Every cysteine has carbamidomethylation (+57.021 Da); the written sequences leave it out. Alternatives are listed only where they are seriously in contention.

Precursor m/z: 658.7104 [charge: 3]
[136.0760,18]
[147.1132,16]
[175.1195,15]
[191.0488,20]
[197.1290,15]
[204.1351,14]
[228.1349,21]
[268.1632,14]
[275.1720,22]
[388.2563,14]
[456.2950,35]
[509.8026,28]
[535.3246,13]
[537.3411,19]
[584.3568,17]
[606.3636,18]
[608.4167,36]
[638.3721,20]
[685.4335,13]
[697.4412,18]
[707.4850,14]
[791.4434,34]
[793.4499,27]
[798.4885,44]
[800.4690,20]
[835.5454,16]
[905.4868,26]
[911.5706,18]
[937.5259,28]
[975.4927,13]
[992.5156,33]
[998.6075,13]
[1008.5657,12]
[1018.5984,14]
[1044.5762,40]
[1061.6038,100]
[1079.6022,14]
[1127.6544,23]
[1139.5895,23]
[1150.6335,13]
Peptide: VKAPVIVQFSNGGAAFIAGK
Certainty: confident
Modified residues: none; Molecular formula: C92H148N24O24; Error: -0.2 ppm; Matched intensity: 36%; Bonds covered: 12 of 19; Neutral mass: 1973.109 Da; Stretches of unproven order: V1-I6, G12-A14
Annotation: b6 = 608.4167, y9 = 791.4434, y11 = 992.5156, y10 = 905.4868, y12 = 1139.5895, y3 = 275.1720, internal PVIVQ = 537.3411, y6 = 606.3636, b8 = 835.5454, y1 = 147.1132, b7 = 707.4850, y5++ = 268.1632, y2 = 204.1351, y4 = 388.2563, y5 = 535.3246, y11-NH3 = 975.4927

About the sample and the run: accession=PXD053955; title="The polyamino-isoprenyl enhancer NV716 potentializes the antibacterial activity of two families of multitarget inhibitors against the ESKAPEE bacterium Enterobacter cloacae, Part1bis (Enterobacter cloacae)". The origin of the sample is Enterobacter cloacae. The sample: strain: ATCC 23355; material: cell lysate; extract: streptavidin enrichment of click-labelled proteins. The peptides result from digestion with trypsin. Instrument for these spectra: Q Exactive Plus. Fragment peaks have been charge-reduced to 1+ wherever their charge could be determined.